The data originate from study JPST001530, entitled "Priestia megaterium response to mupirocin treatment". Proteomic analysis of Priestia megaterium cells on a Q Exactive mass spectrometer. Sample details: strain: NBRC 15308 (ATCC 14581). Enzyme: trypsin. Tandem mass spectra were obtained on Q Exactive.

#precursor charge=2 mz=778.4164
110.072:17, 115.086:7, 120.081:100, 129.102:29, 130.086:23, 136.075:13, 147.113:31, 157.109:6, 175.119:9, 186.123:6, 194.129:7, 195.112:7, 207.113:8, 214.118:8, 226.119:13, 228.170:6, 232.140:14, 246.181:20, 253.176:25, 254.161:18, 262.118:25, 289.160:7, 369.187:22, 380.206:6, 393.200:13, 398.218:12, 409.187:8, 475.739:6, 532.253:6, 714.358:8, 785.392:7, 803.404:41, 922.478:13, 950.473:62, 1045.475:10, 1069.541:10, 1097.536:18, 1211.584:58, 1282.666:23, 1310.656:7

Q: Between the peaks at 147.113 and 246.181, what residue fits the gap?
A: Here the gap is 99.068, a match for valine (V) with its residue mass of 99.068.

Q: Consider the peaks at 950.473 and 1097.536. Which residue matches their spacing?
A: With a residue mass of 147.068, phenylalanine (F) matches the gap of 147.063.

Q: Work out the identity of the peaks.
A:
| m/z | ion |
|---|---|
| 147.113 | y1 |
| 246.181 | y2 |
| 254.161 | b2 |
| 369.187 | b3 |
| 532.253 | b4 |
| 803.404 | b7 |
| 950.473 | b8 |
| 475.739 | b8++ |
| 1097.536 | b9 |
| 1211.584 | b10 |
| 1310.656 | b11 |
| 129.102 | y1-H2O |
| 130.086 | y1-NH3 |
| 228.170 | y2-H2O |
| 714.358 | b6-H2O |
| 785.392 | b7-H2O |
| 393.200 | b7-H2O++ |
| 922.478 | a8 |
| 1069.541 | a9 |
| 186.123 | int(NV-CO) |
| 214.118 | int(NV) |
| 262.118 | int(FN) |
| 409.187 | int(FFN) |
| 120.081 | Imm-F |
| 136.075 | Imm-Y |

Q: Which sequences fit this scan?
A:
* RPDYISAFFNVVK: 0.99

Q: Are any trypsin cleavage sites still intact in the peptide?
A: Missed cleavages: none.

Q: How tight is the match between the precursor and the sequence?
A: Error in ppm: -0.8 (calculated m/z 778.4170).

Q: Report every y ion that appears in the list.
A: y1 and y2.

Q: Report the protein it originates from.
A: Superoxide dismutase (sodA, A0A0B6ALC7), residues 178 to 190.